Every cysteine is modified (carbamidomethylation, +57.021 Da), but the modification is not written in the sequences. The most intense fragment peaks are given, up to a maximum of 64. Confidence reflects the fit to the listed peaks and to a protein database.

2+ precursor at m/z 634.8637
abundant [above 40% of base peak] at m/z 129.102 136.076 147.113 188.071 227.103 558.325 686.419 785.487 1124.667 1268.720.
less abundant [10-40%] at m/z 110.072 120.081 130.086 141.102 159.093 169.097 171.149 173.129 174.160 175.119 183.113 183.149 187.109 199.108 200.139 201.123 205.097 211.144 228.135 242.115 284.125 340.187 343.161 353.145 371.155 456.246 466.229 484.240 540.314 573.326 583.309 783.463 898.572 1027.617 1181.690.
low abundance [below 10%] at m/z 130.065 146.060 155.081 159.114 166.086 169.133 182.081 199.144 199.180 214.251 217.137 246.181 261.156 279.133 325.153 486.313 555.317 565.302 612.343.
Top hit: SGPELVKPGASVK
Probability: 99%
Lower-ranked matches: none close
Modified residues: none | Formula: C56H97N15O18 | Matched intensity: 59% | Bond coverage: 9 of 12 | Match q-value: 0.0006 | Measured neutral mass: 1267.713 Da
What each peak is: {"129.102": "y1-H2O+", "130.086": "y1-NH3+", "147.113": "y1+", "242.115": "b3+", "246.181": "y2+", "284.125": "int. GPE", "340.187": "int. PEL", "343.161": "a4+", "353.145": "b4-H2O+", "371.155": "b4+", "456.246": "a5+", "466.229": "b5-H2O+", "484.240": "b5+", "540.314": "y6-H2O+", "555.317": "a6+", "558.325": "y6+", "565.302": "b6-H2O+", "583.309": "b6+", "686.419": "y7+", "785.487": "y8+", "898.572": "y9+", "1027.617": "y10+", "1124.667": "y11+", "1181.690": "y12+", "1268.720": "p+"}

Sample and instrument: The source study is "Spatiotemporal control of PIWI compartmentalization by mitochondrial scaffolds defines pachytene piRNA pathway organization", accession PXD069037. Origin (species): Mus musculus. Recorded for this sample: material: testis; genotype: wild type; time: adult; extract: immunoprecipitate. Enzyme: trypsin. The spectra were recorded on Q Exactive. Where isotope peaks gave a fragment's charge, it was converted to its singly charged m/z.